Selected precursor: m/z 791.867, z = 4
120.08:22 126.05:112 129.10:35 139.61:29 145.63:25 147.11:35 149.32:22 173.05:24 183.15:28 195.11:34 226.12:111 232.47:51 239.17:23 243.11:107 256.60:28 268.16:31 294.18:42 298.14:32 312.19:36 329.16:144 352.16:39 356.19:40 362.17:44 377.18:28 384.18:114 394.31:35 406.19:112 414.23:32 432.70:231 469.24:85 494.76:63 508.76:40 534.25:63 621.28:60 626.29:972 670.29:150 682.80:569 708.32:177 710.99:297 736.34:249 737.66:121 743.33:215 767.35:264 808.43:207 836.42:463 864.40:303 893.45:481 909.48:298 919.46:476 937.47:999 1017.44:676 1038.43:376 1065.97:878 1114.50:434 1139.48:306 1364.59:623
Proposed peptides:
1. [Carbamyl]-ERPAEPLTPPPSYGHQPQTGSGESSGASGDK, 85%
2. something unlisted, 15%
Theoretical neutral mass: 3163.4443 Da | Share of listed intensity explained: 78% | Bonds covered: 16 of 30 | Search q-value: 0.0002 | Taxon: Homo sapiens | Measured neutral mass: 3163.439 Da | Order not fixed by the main ion series: P3-E5, P11-Q16, P17-Q18, G20-E23, G26-A27, S28-D30
Annotation: 129.10: y1-H2O+ | 147.11: y1+ | 173.05: b1+ | 195.11: internal PP | 226.12: internal QP | 294.18: internal PLT-H2O | 298.14: internal PAE | 312.19: internal PLT | 329.16: b2+ | 362.17: b6++ | 406.19: y4+ | 469.24: b8++ | 508.76: b9-H2O++ | 534.25: y6+ | 621.28: y7+ | 626.29: b5+ | 670.29: internal PSYGHQ | 682.80: y15++ | 708.32: y8+ | 710.99: y22+++ | 743.33: y23+++ | 808.43: a7+ | 836.42: b7+ | 909.48: a8+ | 919.46: b8-H2O+ | 937.47: b8+ | 1017.44: y21++ | 1038.43: y12+ | 1065.97: y22++ | 1114.50: y23++ | 1139.48: y13+ | 1364.59: y15+

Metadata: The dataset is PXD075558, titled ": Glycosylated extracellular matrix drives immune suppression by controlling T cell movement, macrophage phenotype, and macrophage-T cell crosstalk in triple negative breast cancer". organism=Homo sapiens. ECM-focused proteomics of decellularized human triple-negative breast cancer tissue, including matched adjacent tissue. Proteins were subjected to digestion with trypsin. Instrument of acquisition: Q Exactive.